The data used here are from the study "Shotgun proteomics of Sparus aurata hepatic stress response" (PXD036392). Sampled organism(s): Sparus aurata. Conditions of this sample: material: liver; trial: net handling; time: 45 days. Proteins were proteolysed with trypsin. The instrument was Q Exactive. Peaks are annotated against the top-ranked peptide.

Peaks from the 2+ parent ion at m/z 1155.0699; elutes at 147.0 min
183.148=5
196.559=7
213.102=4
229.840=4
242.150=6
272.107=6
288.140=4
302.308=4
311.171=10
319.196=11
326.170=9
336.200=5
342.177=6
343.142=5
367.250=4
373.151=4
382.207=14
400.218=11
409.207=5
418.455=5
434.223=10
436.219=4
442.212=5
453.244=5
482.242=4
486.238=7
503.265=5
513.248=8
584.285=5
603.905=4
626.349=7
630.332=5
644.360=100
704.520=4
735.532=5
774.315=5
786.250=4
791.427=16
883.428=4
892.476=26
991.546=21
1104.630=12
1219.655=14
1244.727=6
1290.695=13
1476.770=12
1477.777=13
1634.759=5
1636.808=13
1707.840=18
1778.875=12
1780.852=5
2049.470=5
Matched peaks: int AGL 242.150; b3-H2O 272.107; y3 319.196; int PLD 326.170; b4-H2O 343.142; int WAD 373.151; y4 434.223; b6-H2O 513.248; b7-H2O 584.285; y6-H2O 626.349; y6 644.360; y7 791.427; y8 892.476; y9 991.546; y10 1104.630; y11 1219.655; y12 1290.695; y13 1476.770; y13 13C 1477.777; y14 1636.808; y15 1707.840; y16 1778.875
Rank 1: MASAGLAAC[Carbamidomethyl]WADIVTFPLDTAK (0.99)
Molecular formula: C103H161N25O31S2; Monoisotopic mass: 2308.1232 Da; Mass error: +0.9 ppm; Matched intensity: 67%; Bond coverage: 13 of 21; From protein: Dicarboxylate carrier UCP2 (UCP1, A0A671VW90); Organism: Sparus aurata; Measured neutral mass: 2308.125 Da; Residues whose order the peaks leave open: M1-L6, P17-L18, T20-K22